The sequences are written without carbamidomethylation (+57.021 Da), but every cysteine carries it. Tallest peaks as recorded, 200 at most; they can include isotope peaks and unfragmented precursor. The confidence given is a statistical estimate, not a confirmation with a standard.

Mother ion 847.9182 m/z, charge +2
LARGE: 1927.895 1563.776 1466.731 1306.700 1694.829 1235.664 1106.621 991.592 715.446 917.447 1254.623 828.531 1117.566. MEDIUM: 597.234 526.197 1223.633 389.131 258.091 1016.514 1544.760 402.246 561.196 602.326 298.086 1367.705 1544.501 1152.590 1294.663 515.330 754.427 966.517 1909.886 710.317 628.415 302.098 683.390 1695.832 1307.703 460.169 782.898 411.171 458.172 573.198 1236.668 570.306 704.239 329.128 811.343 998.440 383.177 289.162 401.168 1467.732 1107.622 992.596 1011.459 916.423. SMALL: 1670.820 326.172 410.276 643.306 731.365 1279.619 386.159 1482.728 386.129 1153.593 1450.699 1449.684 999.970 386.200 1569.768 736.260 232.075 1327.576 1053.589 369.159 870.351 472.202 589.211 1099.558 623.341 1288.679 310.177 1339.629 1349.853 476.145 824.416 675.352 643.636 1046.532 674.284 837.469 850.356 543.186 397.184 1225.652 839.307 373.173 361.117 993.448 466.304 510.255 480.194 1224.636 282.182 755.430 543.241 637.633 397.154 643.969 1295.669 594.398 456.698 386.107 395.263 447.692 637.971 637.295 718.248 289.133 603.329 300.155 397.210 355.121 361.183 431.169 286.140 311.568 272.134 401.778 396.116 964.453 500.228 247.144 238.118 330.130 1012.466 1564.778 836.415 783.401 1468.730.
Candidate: ADDVAAWETILAEYK
P(correct): 90%
Alternative assignments: none in contention
Modifications: none
Molecular formula: C77H115N17O26
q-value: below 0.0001
Protein match: Probable sugar-binding periplasmic protein (FUT82_15225, A0A0B7GUY2)
Stretches of unproven order: A1-D3, T9-I10, A12-E13, Y14-K15
Identified fragments: b3 at 302.098 | y2 at 310.177 | a4 at 373.173 | b4 at 401.168 | b5 at 472.202 | y4 at 510.255 | b6 at 543.241 | y5 at 623.341 | y7 at 837.469 | y8 at 966.517 | y9 at 1152.590 | y9 M+1 at 1153.593 | y10 at 1223.633 | y10 M+1 at 1224.636 | y11 at 1294.663 | y11 M+1 at 1295.669 | precursor at 1694.829 | precursor M+1 at 1695.832

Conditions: Conditions of this sample: organism: Treponema phagedenis; material: cell pellet. Enzymatic digestion was performed using trypsin. Recorded on Q Exactive.